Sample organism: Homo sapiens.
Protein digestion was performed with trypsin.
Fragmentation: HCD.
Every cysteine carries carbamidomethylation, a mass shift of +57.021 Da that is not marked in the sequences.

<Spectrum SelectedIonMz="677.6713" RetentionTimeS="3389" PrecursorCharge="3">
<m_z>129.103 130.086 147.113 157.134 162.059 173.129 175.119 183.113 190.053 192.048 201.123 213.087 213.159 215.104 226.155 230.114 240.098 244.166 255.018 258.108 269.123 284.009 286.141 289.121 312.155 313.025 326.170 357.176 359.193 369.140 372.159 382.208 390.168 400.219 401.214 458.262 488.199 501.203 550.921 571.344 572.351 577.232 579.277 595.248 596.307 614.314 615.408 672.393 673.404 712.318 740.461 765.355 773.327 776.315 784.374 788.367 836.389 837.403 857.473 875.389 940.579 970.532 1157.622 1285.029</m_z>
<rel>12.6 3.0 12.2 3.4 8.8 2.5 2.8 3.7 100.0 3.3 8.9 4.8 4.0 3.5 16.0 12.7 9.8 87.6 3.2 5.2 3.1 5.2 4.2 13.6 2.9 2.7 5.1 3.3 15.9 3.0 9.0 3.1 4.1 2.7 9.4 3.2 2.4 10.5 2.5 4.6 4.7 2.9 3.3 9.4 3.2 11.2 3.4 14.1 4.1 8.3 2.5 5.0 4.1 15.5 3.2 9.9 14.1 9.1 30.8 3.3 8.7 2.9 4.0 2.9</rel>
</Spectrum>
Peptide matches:
1. [+42.0106]-M[+15.9949]VTEQEVDAIGQTLVDPK (prob. 99%)
Formula: C86H143N21O33S
Theoretical neutral mass: 2029.9878 Da
Source protein: Deoxyhypusine hydroxylase (DOHH, Q9BU89)
Organism: Homo sapiens
Observed mass: 2029.992 Da
What each peak is: 190.053 -> b1; 244.166 -> y2; 857.473 -> y8; 226.155 -> y2-H2O; 359.193 -> y3; 776.315 -> b6; 672.393 -> y6; 289.121 -> b2; 230.114 -> int QT; 129.103 -> y1-H2O; 147.113 -> y1; 501.203 -> b4-H2O; 240.098 -> int EQ-H2O; 372.159 -> b3-H2O; 201.123 -> int VT; 162.059 -> a1; 712.318 -> b6-CH4SO; 258.108 -> int EQ; 326.170 -> b3-CH4SO; 213.087 -> int DP; 571.344 -> y5; 286.141 -> int VDA; 390.168 -> b3; 213.159 -> int LV; 183.113 -> int VT-H2O; 215.104 -> int VD; 357.176 -> int QEV; 875.389 -> b7; 458.262 -> y4; 130.086 -> y1-NH3; 312.155 -> int VDP; 400.219 -> int IGQT; 173.129 -> int VT-CO; 488.199 -> int TEQE